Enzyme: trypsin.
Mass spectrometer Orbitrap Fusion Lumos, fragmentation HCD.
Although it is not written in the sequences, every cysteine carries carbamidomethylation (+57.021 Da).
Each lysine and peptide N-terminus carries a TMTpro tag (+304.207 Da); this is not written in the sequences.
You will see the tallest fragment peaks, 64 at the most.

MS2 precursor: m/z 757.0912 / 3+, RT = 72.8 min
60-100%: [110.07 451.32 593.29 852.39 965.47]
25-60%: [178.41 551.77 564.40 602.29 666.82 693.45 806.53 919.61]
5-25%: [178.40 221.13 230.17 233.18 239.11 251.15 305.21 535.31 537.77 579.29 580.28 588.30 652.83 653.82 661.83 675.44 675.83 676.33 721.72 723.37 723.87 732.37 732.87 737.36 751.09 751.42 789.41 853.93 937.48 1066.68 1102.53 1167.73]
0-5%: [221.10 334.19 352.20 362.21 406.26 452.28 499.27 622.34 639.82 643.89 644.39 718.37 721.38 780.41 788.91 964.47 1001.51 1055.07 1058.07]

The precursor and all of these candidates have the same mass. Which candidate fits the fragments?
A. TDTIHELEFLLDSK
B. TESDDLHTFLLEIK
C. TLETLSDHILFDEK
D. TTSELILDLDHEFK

Chosen: B (TESDDLHTFLLEIK). b and y ions that find a matching peak: 4 for A, 19 for B, 2 for C and 2 for D.

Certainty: almost certain
Fragment matches:
110.07,imm H
221.10,internal HT-H2O
239.11,internal HT
251.15,internal LH
305.21,whole tag
334.19,internal LHT-H2O
352.20,internal LHT
362.21,internal TFL
406.26,b1
451.32,y1
499.27,internal LHTF
535.31,b2
551.77,b7²⁺
564.40,y2
593.29,b8-H2O²⁺
602.29,b8²⁺
622.34,b3
643.89,y8-H2O²⁺
644.39,y8-H2O²⁺ iso1
666.82,b9-H2O²⁺
675.44,y3-H2O
675.83,b9²⁺
676.33,b9²⁺ iso1
693.45,y3
723.37,b10-H2O²⁺
723.87,b10-H2O²⁺ iso1
732.37,b10²⁺
732.87,b10²⁺ iso1
737.36,b4
751.09,prec-H2O³⁺
751.42,prec-NH3³⁺
788.91,b11²⁺
806.53,y4
852.39,b5
919.61,y5
937.48,a6
965.47,b6
1066.68,y6
1102.53,b7
1167.73,y7